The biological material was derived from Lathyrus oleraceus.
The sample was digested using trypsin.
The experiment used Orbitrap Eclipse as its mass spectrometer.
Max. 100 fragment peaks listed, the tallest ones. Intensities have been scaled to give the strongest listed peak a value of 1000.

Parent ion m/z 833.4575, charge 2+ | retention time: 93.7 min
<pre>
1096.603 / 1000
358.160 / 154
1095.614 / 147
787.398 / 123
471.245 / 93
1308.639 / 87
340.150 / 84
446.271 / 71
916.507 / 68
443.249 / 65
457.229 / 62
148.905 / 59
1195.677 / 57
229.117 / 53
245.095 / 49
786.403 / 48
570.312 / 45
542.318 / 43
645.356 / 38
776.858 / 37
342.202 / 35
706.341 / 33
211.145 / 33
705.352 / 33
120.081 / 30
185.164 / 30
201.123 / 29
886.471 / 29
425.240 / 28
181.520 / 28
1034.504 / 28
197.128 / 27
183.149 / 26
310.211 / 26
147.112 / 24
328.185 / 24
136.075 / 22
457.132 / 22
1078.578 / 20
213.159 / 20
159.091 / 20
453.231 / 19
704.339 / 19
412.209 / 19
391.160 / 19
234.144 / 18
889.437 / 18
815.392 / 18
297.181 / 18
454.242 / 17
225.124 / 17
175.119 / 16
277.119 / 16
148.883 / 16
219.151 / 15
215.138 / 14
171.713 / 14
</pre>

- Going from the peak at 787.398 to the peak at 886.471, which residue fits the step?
  Subtraction gives 99.073, which matches the residue mass of valine (V) (99.068).

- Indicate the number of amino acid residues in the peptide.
  Length: 15 residues.

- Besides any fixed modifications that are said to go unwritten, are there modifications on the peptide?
  The answer is yes: deamidation on Q10.

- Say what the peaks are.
  y1 175.119
y4 446.271
y7 787.398
y8 886.471
y10 1096.603
y11 1195.677
b3 358.160
b4 471.245
b5 570.312
y10-H2O 1078.578
b2-H2O 225.124
b3-H2O 340.150
b4-H2O 453.231
a2 215.138
a4 443.249
a5 542.318
internal-PI-CO 183.149
internal-LV-CO 185.164
internal-VP 197.128
internal-SI 201.123
internal-PI 211.145
internal-LV 213.159
internal-LD 229.117
internal-LVP 310.211
internal-DLV 328.185
internal-LDL 342.202
internal-DLVP 425.240

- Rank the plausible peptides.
  ELDLVPIVPQ[+0.9840]DSIAR (confidence 95%)

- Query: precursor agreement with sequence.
  theoretical_mz=833.4565; error=+1.2 ppm.